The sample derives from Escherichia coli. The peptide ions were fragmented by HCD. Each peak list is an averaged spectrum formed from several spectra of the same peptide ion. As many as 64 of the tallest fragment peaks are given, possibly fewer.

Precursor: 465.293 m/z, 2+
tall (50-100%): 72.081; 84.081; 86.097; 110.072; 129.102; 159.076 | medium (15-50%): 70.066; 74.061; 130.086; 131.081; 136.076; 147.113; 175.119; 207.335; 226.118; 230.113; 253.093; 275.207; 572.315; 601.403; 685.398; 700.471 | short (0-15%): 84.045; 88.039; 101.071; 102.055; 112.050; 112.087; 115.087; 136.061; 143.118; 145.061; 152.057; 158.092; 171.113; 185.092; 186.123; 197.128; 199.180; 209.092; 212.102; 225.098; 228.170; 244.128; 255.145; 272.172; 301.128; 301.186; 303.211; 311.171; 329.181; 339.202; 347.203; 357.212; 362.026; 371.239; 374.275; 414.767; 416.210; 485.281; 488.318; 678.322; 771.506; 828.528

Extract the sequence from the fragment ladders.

For precursor m/z 465.293 and charge 2+: neutral mass 928.571 Da.

y series, C-terminal end first, starting from the mass of water plus a proton (19.018):
y1 147.113: +128.095 = K
y2 275.207: +128.094 = K
y3 374.275: +99.068 = V
y4 488.318: +114.043 = N
y5 601.403: +113.085 = L/I
y6 700.471: +99.068 = V
y7 771.506: +71.035 = A
y8 828.528: +57.022 = G
The whole peptide (MH+) lies 101.05 above the last y ion, matching T

Here is the b series, read from the N-terminus and starting from a proton (1.007):
b2 159.076: +158.069 = maybe A + S, or G + T; order not shown
b3 230.113: +71.037 = A
b4 329.181: +99.068 = V

Assigned peptide TGAVINVKK, theoretical mass 928.571 Da. The masses do not tell L from I, so that choice is not read from the ladders.

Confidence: very high, 99%
Annotation:
  72.081 imm(V)
  74.061 a1
  84.081 imm(K-NH3)
  86.097 imm(L/I)
  129.102 y1-H2O
  130.086 y1-NH3
  131.081 a2
  143.118 int(AV-CO)
  147.113 y1
  159.076 b2
  171.113 int(AV)
  212.102 b3-H2O
  228.170 int(VK)
  230.113 b3
  275.207 y2
  301.186 a4
  311.171 b4-H2O
  329.181 b4
  374.275 y3
  414.767 y8 2+
  488.318 y4
  601.403 y5
  700.471 y6
  771.506 y7
  828.528 y8